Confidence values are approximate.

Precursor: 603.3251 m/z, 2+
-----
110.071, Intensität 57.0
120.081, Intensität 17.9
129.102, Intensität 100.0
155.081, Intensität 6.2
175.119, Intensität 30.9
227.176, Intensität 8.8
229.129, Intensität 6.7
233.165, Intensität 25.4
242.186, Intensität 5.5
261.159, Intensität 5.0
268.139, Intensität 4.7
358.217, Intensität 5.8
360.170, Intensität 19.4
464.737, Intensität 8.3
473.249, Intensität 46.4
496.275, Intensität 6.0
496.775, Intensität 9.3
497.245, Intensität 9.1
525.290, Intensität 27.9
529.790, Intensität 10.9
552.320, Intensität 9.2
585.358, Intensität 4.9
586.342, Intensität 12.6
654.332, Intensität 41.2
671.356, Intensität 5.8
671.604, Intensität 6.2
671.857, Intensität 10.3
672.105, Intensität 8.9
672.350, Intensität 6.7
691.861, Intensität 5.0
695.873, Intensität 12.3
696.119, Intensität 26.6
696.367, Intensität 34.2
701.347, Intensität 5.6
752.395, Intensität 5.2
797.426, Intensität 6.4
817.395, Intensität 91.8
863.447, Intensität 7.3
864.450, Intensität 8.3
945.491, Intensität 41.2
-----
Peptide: FLKYEGGVHR, 0.99
Mods: none; Formula: C56H84N16O14; Error: +0.3 ppm; Bond coverage: 6 of 9; Protein: Peptide chain release factor 1 (prfA, B2UL99); Location: 174-183; Organism: Akkermansia muciniphila; Order not shown by the fragments: G6-H9
Explained peaks: 175.119 is y1 | 525.290 is y5 | 654.332 is y6 | 817.395 is y7 | 945.491 is y8 | 473.249 is y8 2+ | 529.790 is y9 2+ | 261.159 is b2 | 552.320 is b4 | 464.737 is y8-NH3 2+ | 233.165 is a2 | 242.186 is int(LK) | 110.071 is imm(H) | 120.081 is imm(F)

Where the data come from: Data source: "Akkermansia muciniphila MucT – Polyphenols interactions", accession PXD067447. Source organism: Akkermansia muciniphila ATCC BAA-835. Conditions of this sample: strain: MucT (ATCC BAA-835); material: cells; medium: basal medium; treatment: vehicle control; time: 12 h. Protease for the digest: trypsin. The peptide ions were fragmented by HCD; the mass spectrometer was Orbitrap Exploris 480.